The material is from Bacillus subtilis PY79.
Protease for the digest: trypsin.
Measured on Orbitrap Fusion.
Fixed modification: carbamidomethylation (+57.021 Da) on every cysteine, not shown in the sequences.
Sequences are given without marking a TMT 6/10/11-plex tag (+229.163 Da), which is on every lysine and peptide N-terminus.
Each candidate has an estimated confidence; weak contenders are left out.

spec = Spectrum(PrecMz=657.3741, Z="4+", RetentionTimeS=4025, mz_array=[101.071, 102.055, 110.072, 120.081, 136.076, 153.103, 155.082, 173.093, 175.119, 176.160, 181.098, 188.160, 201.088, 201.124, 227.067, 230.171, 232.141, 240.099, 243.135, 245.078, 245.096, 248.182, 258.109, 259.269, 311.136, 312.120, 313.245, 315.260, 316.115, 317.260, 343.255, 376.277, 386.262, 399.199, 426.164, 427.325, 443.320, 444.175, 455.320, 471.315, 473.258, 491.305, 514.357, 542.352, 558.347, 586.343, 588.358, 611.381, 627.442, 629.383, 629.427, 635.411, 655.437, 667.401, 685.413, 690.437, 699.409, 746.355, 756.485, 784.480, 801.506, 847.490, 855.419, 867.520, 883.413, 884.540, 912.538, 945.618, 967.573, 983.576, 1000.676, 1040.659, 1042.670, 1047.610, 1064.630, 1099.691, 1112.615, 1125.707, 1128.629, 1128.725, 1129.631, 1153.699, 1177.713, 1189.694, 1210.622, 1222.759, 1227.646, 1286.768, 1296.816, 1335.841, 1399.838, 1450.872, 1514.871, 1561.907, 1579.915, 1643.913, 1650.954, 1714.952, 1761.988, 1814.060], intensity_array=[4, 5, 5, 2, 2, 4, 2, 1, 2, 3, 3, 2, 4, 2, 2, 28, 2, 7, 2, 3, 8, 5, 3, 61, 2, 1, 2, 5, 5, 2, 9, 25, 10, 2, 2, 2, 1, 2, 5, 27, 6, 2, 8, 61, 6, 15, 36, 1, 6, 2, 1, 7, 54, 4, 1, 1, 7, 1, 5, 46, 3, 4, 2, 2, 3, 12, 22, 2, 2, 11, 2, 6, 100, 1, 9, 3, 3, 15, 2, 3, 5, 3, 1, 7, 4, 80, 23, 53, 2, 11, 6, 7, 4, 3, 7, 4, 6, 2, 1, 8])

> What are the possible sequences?
#1 LQALEQAEDLPM(+15.99)PKPDK (very high, 99%)

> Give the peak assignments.
101.071 imm(Q), 102.055 imm(E), 173.093 internal AE-CO, 201.088 internal AE, 227.067 internal ED-H2O, 230.171 tag ion, 240.099 internal EQ-H2O, 243.135 internal LE, 245.078 internal ED, 245.096 internal PM(+15.99), 258.109 internal EQ, 315.260 a1, 316.115 internal AED, 343.255 b1, 376.277 y1, 427.325 internal PK-CO, 443.320 a2, 444.175 internal QAED, 455.320 internal PK, 471.315 b2, 491.305 y2, 514.357 a3, 542.352 b3, 588.358 y3, 627.442 a4, 655.437 b4, 667.401 internal PKPD, 699.409 internal PM(+15.99)PK, 756.485 a5, 784.480 b5, 884.540 a6, 912.538 b6, 945.618 y4, 983.576 b7, 1042.670 y5, 1112.615 b8, 1125.707 y6-CH4SO, 1210.622 b9-NH3, 1222.759 y7-CH4SO, 1227.646 b9, 1286.768 y7, 1335.841 y8-CH4SO, 1399.838 y8, 1450.872 y9-CH4SO, 1514.871 y9, 1579.915 y10-CH4SO, 1643.913 y10, 1650.954 y11-CH4SO, 1714.952 y11

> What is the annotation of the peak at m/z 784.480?
The peak at m/z 784.480 is b5: the first 5 residues (LQALE), charge 1+.